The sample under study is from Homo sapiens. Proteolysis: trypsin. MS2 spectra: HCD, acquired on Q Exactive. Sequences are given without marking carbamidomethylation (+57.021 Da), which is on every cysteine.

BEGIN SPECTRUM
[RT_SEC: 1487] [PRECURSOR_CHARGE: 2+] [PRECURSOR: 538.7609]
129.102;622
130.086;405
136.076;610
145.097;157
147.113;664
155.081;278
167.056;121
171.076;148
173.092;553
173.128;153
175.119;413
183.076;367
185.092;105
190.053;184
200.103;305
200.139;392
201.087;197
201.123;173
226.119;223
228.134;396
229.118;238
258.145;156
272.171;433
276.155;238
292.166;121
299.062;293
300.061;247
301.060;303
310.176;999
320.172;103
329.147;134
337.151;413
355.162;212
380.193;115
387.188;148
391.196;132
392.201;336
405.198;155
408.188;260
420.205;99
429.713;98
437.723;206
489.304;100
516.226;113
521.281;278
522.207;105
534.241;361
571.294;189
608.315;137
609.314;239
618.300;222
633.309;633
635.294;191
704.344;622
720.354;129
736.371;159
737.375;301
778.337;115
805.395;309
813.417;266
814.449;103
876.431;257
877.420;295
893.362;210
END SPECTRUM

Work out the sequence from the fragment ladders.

Precursor m/z 538.7609, charge 2+, neutral mass 1075.507 Da.

Reading the y ions from the C-terminus, with water plus a proton (19.018) as the start:
y1 147.113: +128.095 = K
y2 276.155: +129.042 = E
y3 405.198: +129.043 = a gap consistent with E
y4 534.241: +129.043 = E
y5 633.309: +99.068 = V
y6 704.344: +71.035 = A
y7 805.395: +101.051 = T
y8 876.431: +71.036 = A
Beyond the last y ion, up to the whole peptide (MH+): 200.08 = a gap that fits A + E (order open)

Sequence with mass gaps: (200.08 Da)ATAVE(129.043 Da)EK.

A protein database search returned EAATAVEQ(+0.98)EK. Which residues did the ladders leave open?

Gap 200.08 -> EA (200.080)
Gap 129.043 -> Q(+0.98) (129.043)
Its calculated mass is 1075.503 Da, and the precursor gives 1075.507.

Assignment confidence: 0.99
Assignments: y1-H2O (129.102), y1-NH3 (130.086), y1 (147.113), a2 (173.092), b2-H2O (183.076), b2 (201.087), y2-H2O (258.145), y2 (276.155), b4-H2O (355.162), y3-H2O (387.188), y3 (405.198), y8-H2O^2 (429.713), y4-H2O (516.226), y4 (534.241), y5 (633.309), y6 (704.344), y7 (805.395), y8 (876.431)